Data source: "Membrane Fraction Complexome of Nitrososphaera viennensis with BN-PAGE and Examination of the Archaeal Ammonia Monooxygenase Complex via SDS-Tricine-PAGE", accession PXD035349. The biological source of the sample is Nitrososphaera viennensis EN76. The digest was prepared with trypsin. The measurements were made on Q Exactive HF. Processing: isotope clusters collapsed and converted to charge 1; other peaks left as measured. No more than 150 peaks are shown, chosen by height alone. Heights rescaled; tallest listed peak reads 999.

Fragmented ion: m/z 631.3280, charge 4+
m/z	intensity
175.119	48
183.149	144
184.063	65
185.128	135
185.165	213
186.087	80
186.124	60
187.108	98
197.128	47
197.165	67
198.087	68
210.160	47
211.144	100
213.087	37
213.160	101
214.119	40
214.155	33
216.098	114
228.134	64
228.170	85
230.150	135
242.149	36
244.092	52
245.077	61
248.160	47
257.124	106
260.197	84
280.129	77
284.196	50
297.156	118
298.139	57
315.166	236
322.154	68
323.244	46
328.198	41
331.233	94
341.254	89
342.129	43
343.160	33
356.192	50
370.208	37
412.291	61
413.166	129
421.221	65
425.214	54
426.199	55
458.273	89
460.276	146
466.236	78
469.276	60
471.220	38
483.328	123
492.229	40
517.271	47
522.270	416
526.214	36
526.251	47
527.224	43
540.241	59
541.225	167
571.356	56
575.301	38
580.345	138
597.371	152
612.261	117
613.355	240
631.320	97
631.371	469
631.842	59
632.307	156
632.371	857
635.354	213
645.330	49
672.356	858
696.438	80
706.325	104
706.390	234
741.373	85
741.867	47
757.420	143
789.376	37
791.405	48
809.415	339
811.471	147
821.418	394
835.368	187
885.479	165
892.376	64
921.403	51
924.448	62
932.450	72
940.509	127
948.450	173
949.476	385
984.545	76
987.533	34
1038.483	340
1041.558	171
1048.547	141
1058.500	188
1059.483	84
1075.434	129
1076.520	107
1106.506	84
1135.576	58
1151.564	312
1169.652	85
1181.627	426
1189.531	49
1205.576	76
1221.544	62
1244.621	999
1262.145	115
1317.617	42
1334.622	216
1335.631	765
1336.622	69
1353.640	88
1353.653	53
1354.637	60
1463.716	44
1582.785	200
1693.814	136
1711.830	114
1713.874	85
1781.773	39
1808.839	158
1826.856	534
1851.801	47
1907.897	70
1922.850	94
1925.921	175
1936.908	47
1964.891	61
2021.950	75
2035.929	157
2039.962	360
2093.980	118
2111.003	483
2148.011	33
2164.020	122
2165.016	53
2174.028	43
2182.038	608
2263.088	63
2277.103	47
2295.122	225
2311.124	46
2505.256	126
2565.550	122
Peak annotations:
260.20: y2 +LK
331.23: y3 +A
460.28: y4 +E
575.30: y5 +D
672.36: y6 +P
809.42: y7 +H
924.45: y8 +D
1038.48: y9 +N
1151.56: y10 +I
1353.64: y11 +W(ox)
741.37: y12++ +K
1582.79: y13 +T
1711.83: y14 +E
1826.86: y15 +D
1925.92: y16 +V
2039.96: y17 +N
2111.00: y18 +A
2182.04: y19 +A
2295.12: y20 +I
228.17: b2 +KV
341.25: b3 +I
412.29: b4 +A
483.33: b5 +A
597.37: b6 +N
696.44: b7 +V
811.47: b8 +D
940.51: b9 +E
1041.56: b10 +T
1169.65: b11 +K
1713.87: b15
2263.09: b20
791.41: y7-H2O
1335.63: y11-H2O
1463.72: y12-H2O
1693.81: y14-H2O
1808.84: y15-H2O
1907.90: y16-H2O
2021.95: y17-H2O
2093.98: y18-NH3
2164.02: y19-H2O
2277.10: y20-H2O
210.16: b2-H2O
211.14: b2-NH3
323.24: b3-H2O
580.35: b6-NH3
185.13: int IA
185.17: int VI-CO
186.09: int AN
186.12: int NV-CO
213.09: int PD
213.16: int VI
214.12: int NV
228.13: int IN
230.15: int TK
245.08: int DE
257.12: int AAN
284.20: int VIA
342.13: int PDE
343.16: int IND
356.19: int AANV
370.21: int IAAN
413.17: int PDEA
526.25: int PDEAL
1354.64: y11 isotope
2165.02: y19-H2O isotope
Ranking:
1. KVIAANVDETKW(ox)INDHPDEALK - very likely
Mods: oxidation on W12
Precursor error: +0.6 ppm
Protein: ABC uptake transporter, substrate-binding protein (NVIE_024150, A0A060HND3)